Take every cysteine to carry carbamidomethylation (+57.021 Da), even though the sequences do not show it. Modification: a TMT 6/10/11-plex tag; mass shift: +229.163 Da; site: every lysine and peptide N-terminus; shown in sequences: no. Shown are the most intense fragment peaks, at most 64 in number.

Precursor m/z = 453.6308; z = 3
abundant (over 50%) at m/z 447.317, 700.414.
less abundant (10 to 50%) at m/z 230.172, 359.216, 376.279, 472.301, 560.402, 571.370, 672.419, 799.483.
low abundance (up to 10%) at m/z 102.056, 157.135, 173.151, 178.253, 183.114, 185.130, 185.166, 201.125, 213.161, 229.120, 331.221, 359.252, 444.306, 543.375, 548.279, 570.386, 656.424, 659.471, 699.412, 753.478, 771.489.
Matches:
  ELVEVLAK, 0.99
Modified residues: only the fixed ones
Backbone bonds with an ion: 7 of 7
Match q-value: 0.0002
Measured neutral mass: 1357.871 Da
Residues the ladder does not order: none
Ion assignments: 376.279 y1, 447.317 y2, 560.402 y3, 659.471 y4, 359.216 b1, 472.301 b2, 571.370 b3, 700.414 b4, 799.483 b5, 359.252 y1-17, 771.489 y5-17, 331.221 a1, 444.306 a2, 543.375 a3, 672.419 a4, 157.135 internal LA-28, 185.130 internal LA, 185.166 internal LV-28, 201.125 internal VE-28, 213.161 internal LV, 229.120 internal VE, 102.056 imm(E), 230.172 intact tag

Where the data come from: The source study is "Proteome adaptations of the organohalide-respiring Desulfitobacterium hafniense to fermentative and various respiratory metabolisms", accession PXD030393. The sample under study is from Desulfitobacterium hafniense DCB-2. Experimental condition: strain: DCB-2; material: cells; extract: OFF-Gel peptide fraction; fraction: 02. The peptides result from digestion with trypsin. Measured on Orbitrap Fusion Lumos (HCD).